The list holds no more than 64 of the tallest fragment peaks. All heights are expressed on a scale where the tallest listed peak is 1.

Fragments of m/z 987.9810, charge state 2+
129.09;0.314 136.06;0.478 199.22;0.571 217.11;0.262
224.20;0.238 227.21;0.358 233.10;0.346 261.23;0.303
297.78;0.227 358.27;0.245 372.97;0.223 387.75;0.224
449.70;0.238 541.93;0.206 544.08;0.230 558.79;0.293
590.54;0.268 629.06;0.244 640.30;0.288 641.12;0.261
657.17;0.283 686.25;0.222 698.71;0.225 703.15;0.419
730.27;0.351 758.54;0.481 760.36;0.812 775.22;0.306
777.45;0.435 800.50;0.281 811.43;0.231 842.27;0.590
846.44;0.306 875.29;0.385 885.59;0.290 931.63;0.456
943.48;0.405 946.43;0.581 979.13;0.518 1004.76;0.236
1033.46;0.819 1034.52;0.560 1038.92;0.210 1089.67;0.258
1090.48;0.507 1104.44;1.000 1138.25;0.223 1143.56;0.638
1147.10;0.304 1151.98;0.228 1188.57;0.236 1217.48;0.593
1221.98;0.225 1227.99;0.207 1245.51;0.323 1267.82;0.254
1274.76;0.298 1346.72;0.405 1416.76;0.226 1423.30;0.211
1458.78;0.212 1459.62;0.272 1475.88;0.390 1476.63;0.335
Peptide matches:
- LLGSEEELASWGHEYVR (99%)
Modifications: none; Elemental formula: C88H131N23O29; Theoretical neutral mass: 1973.9483 Da; Mass error: -0.4 ppm; Intensity explained: 43%; Bond coverage: 11 of 16; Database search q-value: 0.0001; Order not fixed by the main ion series: S4-E5, H13-R17
Peak identities: 1104.44 is y9+, 1033.46 is y8+, 760.36 is y6+, 1217.48 is y10+, 946.43 is y7+, 199.22 is a2+, 1034.52 is y8+ isotope, 979.13 is prec-H2O++, 758.54 is b7+, 136.06 is immonium Y, 931.63 is y16++, 703.15 is y5+, 1346.72 is y11+, 1475.88 is y12+, 875.29 is y15++, 227.21 is b2+, 846.44 is y14++, 629.06 is b6+, 686.25 is y5-NH3+, 1458.78 is y12-NH3+

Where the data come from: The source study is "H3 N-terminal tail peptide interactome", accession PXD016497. Material from Xenopus laevis was analysed. Recorded for this sample: material: egg extract; extract: biotinylated H3.3 N-terminal tail peptide pull-down, streptavidin beads. The sample was digested using trypsin. Acquisition: HCD on Orbitrap Fusion. Fragment tolerance: 0.5 m/z.